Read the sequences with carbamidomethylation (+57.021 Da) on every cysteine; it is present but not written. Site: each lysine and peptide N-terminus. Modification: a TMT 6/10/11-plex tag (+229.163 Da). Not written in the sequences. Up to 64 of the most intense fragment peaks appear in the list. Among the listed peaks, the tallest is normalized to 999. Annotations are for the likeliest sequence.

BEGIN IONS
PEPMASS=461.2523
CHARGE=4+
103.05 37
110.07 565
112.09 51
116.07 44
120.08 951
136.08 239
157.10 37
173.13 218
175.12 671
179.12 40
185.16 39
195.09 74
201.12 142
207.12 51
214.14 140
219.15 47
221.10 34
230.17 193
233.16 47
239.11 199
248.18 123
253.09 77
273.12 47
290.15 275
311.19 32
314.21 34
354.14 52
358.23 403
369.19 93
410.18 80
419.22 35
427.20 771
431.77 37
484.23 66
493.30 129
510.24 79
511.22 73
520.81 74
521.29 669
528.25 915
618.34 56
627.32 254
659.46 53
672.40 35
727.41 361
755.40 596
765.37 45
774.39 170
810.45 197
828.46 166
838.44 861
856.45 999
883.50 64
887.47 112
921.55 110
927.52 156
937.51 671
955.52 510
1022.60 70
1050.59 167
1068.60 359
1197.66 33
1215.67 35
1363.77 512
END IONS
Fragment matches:
b5 856.45
Imm-F 120.08
y4 528.25
b5-H2O 838.44
y3 427.20
y1 175.12
b6-H2O 937.51
b2 521.29
b4 755.40
Imm-H 110.07
b6 955.52
b1 358.23
a4 727.41
b7 1068.60
y2 290.15
y5 627.32
Imm-Y 136.08
int. TV-CO 173.13
int. HT 239.11
cleaved tag 230.17
y6 774.39
b7-H2O 1050.59
a5 828.46
a6 927.52
int. TV 201.12
a2 493.30
y7 887.47
y3-NH3 410.18
y4-H2O 510.24
int. HD 253.09
y4-NH3 511.22
b3 618.34
int. THD 354.14
Imm-R-NH3 112.09
y2-NH3 273.12
b8 1215.67
int. HT-H2O 221.10
int. TVL 314.21
b8-H2O 1197.66
Match: QYPHTVLFVTHDR [99%]
Formula: C82[13C]4H129N22[15N]O22
Monoisotopic mass: 1840.9787 Da
Bond coverage: 12 of 12
Neutral mass: 1840.980 Da
Stretches of unproven order: none

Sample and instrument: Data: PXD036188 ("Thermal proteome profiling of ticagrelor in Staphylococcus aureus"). Sample organism: Staphylococcus aureus. Experimental condition: tmt mix: ticagrelor doses and temperatures (2D thermal proteome profiling). The proteins underwent trypsin digestion. MS/MS acquired on Q Exactive.